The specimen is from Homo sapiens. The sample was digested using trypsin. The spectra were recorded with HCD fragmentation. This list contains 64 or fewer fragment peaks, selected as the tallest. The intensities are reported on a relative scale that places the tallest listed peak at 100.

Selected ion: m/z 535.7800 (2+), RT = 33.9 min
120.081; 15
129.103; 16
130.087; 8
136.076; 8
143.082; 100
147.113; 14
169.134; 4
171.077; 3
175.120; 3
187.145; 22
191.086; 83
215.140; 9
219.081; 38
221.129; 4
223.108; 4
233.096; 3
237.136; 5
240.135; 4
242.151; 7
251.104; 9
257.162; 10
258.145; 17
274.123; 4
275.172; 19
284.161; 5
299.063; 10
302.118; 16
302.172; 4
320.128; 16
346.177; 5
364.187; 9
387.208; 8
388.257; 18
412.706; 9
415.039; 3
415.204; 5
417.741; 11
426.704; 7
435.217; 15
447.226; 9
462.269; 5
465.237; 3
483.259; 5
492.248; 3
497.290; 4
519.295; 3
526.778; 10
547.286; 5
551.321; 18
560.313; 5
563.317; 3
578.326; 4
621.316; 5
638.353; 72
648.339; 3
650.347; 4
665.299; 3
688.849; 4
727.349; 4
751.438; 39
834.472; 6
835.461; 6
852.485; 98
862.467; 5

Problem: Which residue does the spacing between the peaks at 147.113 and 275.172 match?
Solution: A residue mass of 128.059, that of glutamine (Q), matches the observed gap of 128.059.

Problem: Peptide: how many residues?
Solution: The peptide has 9 residues.

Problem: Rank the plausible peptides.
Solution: {"SMTLSYLQK": "99%"}

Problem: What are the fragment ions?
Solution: y1 147.113, y2 275.172, y3 388.257, y4 551.321, y5 638.353, y6 751.438, y7 852.485, b2 219.081, b3 320.128, y1-H2O 129.103, y1-NH3 130.087, y2-H2O 257.162, y2-NH3 258.145, y7-H2O 834.472, y7-NH3 835.461, y7-H2O++ 417.741, y8-H2O++ 483.259, b3-H2O 302.118, b4-H2O 415.204, b6-H2O 665.299, a2 191.086, prec-H2O++ 526.778, int. TL-CO 187.145, int. TL 215.140, int. SY-CO 223.108, int. MT 233.096, int. LQ 242.151, int. SY 251.104, int. TLS-H2O 284.161, int. TLS 302.172, int. LSY-H2O 346.177, int. LSY 364.187, int. TLSY 465.237, int. SYLQ 492.248, immonium Y 136.076

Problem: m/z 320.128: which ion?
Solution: m/z 320.128 = b3; the first 3 residues (SMT), charge 1+.

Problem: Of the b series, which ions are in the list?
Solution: b2 and b3.

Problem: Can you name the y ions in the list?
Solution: y1, y2, y3, y4, y5, y6 and y7.

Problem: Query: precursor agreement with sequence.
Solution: m/z calculated: 535.7812. Resulting error: -2.2 ppm.